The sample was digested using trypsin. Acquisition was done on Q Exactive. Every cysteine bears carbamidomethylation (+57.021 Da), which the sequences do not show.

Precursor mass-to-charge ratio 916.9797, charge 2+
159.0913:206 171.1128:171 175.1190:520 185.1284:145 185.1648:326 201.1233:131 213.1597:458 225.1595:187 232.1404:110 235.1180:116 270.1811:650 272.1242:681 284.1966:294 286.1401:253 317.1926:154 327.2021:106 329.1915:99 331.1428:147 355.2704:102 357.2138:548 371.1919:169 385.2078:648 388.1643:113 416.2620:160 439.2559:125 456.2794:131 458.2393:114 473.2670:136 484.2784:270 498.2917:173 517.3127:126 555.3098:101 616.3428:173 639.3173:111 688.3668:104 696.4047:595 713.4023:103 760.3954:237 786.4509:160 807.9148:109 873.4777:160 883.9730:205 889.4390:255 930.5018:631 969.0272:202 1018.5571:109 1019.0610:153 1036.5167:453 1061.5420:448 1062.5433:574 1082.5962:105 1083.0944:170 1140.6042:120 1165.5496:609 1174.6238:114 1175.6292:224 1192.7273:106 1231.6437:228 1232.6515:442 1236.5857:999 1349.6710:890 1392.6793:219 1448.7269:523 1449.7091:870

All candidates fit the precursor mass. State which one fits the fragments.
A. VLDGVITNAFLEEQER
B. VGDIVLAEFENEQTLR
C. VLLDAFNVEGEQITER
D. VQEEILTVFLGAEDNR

Answer: B

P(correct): 0.90
Ion assignments: 175.1190 -> y1 | 517.3127 -> y4 | 760.3954 -> y6 | 889.4390 -> y7 | 1165.5496 -> y9 | 1236.5857 -> y10 | 1349.6710 -> y11 | 1448.7269 -> y12 | 272.1242 -> b3 | 385.2078 -> b4 | 484.2784 -> b5 | 357.2138 -> a4 | 456.2794 -> a5 | 284.1966 -> internal VLA | 286.1401 -> internal GDI